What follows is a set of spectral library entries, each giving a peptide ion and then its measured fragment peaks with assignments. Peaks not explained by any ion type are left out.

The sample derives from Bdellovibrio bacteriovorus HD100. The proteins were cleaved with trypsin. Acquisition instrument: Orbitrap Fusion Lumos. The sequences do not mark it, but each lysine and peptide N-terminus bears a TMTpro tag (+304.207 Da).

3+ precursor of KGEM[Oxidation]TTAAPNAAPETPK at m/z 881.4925
875.515(100) = y5,548.373(94) = y2,707.896(81) = b8++,672.378(51) = b7++,848.962(30) = b11++,649.419(23) = y3,283.140(19) = int. APN,813.441(17) = b10++
1350.790(16) = b8-CH4SO,636.858(15) = b6++,1228.683(15) = y9,354.176(13) = int. AAPN,1414.782(13) = b8,946.553(13) = y6,884.482(12) = b12++,614.845(11) = y9++
1279.755(10) = b7-CH4SO,328.150(9) = int. PET,451.320(9) = y1,438.262(9) = y5++,212.103(7) = int. PN,1017.593(7) = y7,778.460(6) = y4,737.518(6) = b1
586.335(6) = b5++,462.295(5) = b3++,1343.748(5) = b7,227.102(5) = int. PE
Certainty: 0.99

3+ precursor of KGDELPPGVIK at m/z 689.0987
519.807(100) = b4++,457.803(100) = y6++,914.597(93) = y6,576.348(93) = b5++,817.545(58) = y5,451.319(48) = y1,455.285(47) = b3++,1151.689(42) = b5
564.403(40) = y2,1038.605(35) = b4,720.493(27) = y4,624.875(24) = b6++,409.276(23) = y5++,1123.695(15) = a5,701.912(12) = b8++,909.563(12) = b3
751.444(11) = b9++,351.202(11) = int. PPGV,464.286(10) = int. PPGVI,663.474(9) = y3,737.517(9) = b1,305.214(9) = tag ion
Certainty: 0.99

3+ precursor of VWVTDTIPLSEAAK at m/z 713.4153
689.426(100) = b3,522.356(79) = y2,451.319(75) = y1,593.393(60) = y3,809.466(55) = y5,1019.602(53) = y7,1006.550(52) = b6,988.539(52) = b6-H2O
590.361(51) = b2,404.282(49) = b1,905.503(38) = b5,1119.635(23) = b7,722.435(21) = y4,510.304(20) = y7++,1101.623(19) = b7-H2O
Certainty: 0.99

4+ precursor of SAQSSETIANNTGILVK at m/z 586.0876
451.319(100) = y1,550.388(59) = y2,663.472(40) = y3,591.342(29) = b3,463.284(19) = b2,678.374(18) = b4,977.485(15) = b7-H2O,995.494(14) = b7
894.446(13) = b6,747.396(8) = b5-H2O,833.574(8) = y5,765.407(8) = b5,392.246(8) = b1,660.363(7) = b4-H2O,1108.578(7) = b8,305.213(5) = tag ion
1179.616(5) = b9
Certainty: 0.99